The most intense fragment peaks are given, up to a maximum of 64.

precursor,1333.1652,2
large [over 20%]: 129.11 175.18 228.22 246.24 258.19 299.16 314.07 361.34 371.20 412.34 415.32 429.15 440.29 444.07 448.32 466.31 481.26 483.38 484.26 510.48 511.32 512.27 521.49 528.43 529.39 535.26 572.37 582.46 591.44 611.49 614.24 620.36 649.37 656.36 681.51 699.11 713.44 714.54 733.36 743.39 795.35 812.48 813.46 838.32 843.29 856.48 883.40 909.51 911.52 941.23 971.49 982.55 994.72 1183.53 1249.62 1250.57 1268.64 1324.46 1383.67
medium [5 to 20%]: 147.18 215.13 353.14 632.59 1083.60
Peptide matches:
* KVANDQSIDLVVDANTVAYNSSDVK - 99%
Modified residues: none; Elemental formula: C113H185N31O43; Calculated monoisotopic mass: 2664.3243 Da; Explained intensity: 46%; Bond coverage: 20 of 24
Peak identities:
mz,ion
129.11,y1-H2O
147.18,y1
228.22,b2
246.24,y2
299.16,b3
361.34,y3
448.32,y4
528.43,b5
535.26,y5
649.37,y6
656.36,b6
743.39,b7
812.48,y7
813.46,y7 isotope
838.32,b8-H2O
856.48,b8
883.40,y8
971.49,b9
982.55,y9
1083.60,y10
1183.53,b11
1268.64,y12
1324.46,precursor-H2O 2+
1383.67,y13

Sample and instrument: The digesting enzyme was trypsin. Instrument of acquisition: Orbitrap Fusion Lumos. MS2 resolution: low (0.5 m/z tolerance).